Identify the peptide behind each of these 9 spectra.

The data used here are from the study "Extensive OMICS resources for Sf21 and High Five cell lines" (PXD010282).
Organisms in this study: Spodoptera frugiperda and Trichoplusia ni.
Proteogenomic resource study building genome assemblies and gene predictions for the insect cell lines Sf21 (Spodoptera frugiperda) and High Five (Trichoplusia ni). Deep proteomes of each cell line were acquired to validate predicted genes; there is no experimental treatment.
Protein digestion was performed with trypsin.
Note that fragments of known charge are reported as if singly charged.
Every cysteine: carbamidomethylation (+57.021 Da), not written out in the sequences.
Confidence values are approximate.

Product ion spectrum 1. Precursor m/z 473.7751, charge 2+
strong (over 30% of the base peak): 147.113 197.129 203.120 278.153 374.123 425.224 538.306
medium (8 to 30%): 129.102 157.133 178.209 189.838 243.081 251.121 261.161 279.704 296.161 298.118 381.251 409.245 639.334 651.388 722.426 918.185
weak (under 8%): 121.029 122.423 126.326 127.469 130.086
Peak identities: 147.113 is y1 | 278.153 is y2 | 425.224 is y3 | 538.306 is y4 | 651.388 is y5 | 722.426 is y6 | 296.161 is b3 | 409.245 is b4 | 129.102 is y1-H2O | 130.086 is y1-NH3 | 197.129 is a2 | 381.251 is a4 | 261.161 is internal-IF
Peptide: (-17.03)-QLALIFMK [very high, 99%]
Calculated monoisotopic mass: 945.5358 Da

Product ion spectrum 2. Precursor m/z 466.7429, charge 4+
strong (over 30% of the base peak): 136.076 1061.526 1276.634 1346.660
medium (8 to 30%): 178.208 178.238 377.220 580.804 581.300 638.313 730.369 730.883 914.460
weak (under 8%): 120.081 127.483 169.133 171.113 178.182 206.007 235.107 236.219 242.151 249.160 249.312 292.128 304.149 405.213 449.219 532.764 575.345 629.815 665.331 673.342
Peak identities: 575.345 is y4 | 914.460 is y7 | 1061.526 is y8 | 580.804 is y9++ | 638.313 is y10++ | 1346.660 is y11 | 730.369 is y12++ | 171.113 is b2 | 242.151 is b3 | 405.213 is b4 | 673.342 is y5-NH3 | 449.219 is y7-NH3++ | 665.331 is y11-NH3++ | 377.220 is a4 | 235.107 is internal-AY | 292.128 is internal-GAY | 120.081 is imm F | 136.076 is imm Y
Peptide: LGAYIADVFSHDRFPR [very high, 99%]
Calculated monoisotopic mass: 1862.9428 Da
Protein: protein-tyrosine-phosphatase (LOC113497970, A0A7E5VZB1)

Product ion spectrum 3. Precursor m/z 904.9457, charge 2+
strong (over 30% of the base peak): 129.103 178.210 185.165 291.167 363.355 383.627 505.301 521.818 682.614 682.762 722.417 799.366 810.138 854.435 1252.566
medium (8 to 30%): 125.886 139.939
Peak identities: 291.167 is y3 | 505.301 is y5 | 1252.566 is y11 | 854.435 is b8 | 129.103 is y1-H2O | 185.165 is a2
Peptide: IVSTGVCHTDAYTLSGK [high, 90%]
Calculated monoisotopic mass: 1807.8774 Da
Protein: S-(hydroxymethyl)glutathione dehydrogenase (LOC113497863, A0A7E5VYK9)

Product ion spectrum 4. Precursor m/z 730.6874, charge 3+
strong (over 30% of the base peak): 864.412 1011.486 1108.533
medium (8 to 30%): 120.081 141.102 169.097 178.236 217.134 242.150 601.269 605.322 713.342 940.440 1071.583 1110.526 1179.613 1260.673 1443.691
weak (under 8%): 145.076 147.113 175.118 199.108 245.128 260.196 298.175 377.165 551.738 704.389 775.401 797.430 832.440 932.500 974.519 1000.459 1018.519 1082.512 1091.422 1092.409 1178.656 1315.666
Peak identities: 147.113 is y1 | 260.196 is y2 | 704.389 is y6 | 864.412 is y7 | 1108.533 is y9 | 169.097 is b2 | 605.322 is b6 | 940.440 is b9 | 1011.486 is b10 | 1082.512 is b11 | 775.401 is b8-CH4SO | 1018.519 is b11-CH4SO | 141.102 is a2 | 217.134 is internal-PF-CO | 245.128 is internal-PF | 120.081 is imm F
Peptide: APPPLESM(+15.99)TAAPFCVTDELK [high, 90%]
Calculated monoisotopic mass: 2189.0384 Da
Protein: E3 ubiquitin-protein ligase RNF25 (LOC113501800, A0A7E5WEL0)

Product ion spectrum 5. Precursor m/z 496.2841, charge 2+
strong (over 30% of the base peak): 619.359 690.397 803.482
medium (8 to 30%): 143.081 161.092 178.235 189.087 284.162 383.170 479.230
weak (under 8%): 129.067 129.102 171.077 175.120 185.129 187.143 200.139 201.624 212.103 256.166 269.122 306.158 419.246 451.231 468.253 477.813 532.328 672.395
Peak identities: 175.120 is y1 | 306.158 is y2 | 419.246 is y3 | 532.328 is y4 | 619.359 is y5 | 690.397 is y6 | 803.482 is y7 | 189.087 is b2 | 171.077 is b2-H2O | 284.162 is b3-H2O | 161.092 is a2 | 185.129 is internal-IA
Peptide: STIASLIMR [very high, 99%]
Calculated monoisotopic mass: 990.5532 Da

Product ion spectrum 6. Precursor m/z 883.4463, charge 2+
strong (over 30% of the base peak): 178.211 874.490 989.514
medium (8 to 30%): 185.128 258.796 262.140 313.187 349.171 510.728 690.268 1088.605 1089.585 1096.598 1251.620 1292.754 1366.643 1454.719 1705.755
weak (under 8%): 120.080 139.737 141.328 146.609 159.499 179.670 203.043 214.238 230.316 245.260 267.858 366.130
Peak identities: 262.140 is y2 | 349.171 is y3 | 874.490 is y8 | 989.514 is y9 | 185.128 is b2 | 313.187 is b3 | 366.130 is internal-SDY
Peptide: IAQSDYVDPTTLISDK [high, 90%]
Calculated monoisotopic mass: 1764.8782 Da
Protein: Uncharacterized protein LOC113505196 (LOC113505196, A0A7E5WSM7)

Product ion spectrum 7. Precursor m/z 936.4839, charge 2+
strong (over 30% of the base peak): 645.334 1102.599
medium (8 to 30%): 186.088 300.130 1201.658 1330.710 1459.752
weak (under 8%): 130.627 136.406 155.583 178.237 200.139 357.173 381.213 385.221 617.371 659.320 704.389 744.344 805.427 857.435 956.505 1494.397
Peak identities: 704.389 is y6 | 805.427 is y7 | 1102.599 is y10 | 1201.658 is y11 | 1330.710 is y12 | 1459.752 is y13 | 186.088 is b2 | 300.130 is b3
Peptide: ANNLEEVPTVTSEELVK [very high, 99%]
Calculated monoisotopic mass: 1870.9524 Da
Protein: HSPB1-associated protein 1 homolog (LOC113498923, A0A7E5W301)

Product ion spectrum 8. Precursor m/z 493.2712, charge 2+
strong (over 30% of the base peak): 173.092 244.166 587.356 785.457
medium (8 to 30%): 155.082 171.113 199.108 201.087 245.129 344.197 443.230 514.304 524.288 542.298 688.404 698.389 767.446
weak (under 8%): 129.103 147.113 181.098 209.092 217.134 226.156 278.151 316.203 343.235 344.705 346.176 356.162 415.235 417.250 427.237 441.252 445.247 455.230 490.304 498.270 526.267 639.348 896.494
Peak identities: 147.113 is y1 | 244.166 is y2 | 343.235 is y3 | 490.304 is y4 | 587.356 is y5 | 688.404 is y6 | 344.705 is y6++ | 785.457 is y7 | 201.087 is b2 | 129.103 is y1-H2O | 226.156 is y2-H2O | 767.446 is y7-H2O | 896.494 is y8-H2O | 173.092 is a2 | 171.113 is internal-PT-CO | 181.098 is internal-PT-H2O | 199.108 is internal-PT | 217.134 is internal-PF-CO | 245.129 is internal-PF | 344.197 is internal-PFV | 346.176 is internal-TPF | 441.252 is internal-PFVP | 443.230 is internal-PTPF | 445.247 is internal-TPFV | 542.298 is internal-PTPFV | 639.348 is internal-PTPFVP
Peptide: AEPTPFVPK [very high, 99%]
Calculated monoisotopic mass: 984.5280 Da
Protein: Eukaryotic translation initiation factor 4 gamma 3 isoform X1 (LOC113495640, A0A7E5VPR5)

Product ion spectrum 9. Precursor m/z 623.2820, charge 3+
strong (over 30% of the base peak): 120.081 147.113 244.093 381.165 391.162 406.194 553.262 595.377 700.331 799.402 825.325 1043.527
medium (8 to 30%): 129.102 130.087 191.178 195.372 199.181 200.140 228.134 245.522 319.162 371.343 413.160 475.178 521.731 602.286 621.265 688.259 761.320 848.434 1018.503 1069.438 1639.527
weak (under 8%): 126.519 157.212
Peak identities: 147.113 is y1 | 319.162 is y3 | 406.194 is y4 | 553.262 is y5 | 700.331 is y6 | 799.402 is y7 | 1043.527 is y9 | 825.325 is b7 | 413.160 is b7++ | 1069.438 is b9 | 129.102 is y1-H2O | 130.087 is y1-NH3 | 761.320 is b7-CH4SO | 120.081 is imm F
Peptide: M(+15.99)GGYREDPFVFFSGDK [high, 90%]
Calculated monoisotopic mass: 1866.8247 Da
Protein: tRNA (cytosine(34)-C(5))-methyltransferase (LOC113494141, A0A7E5VIP3)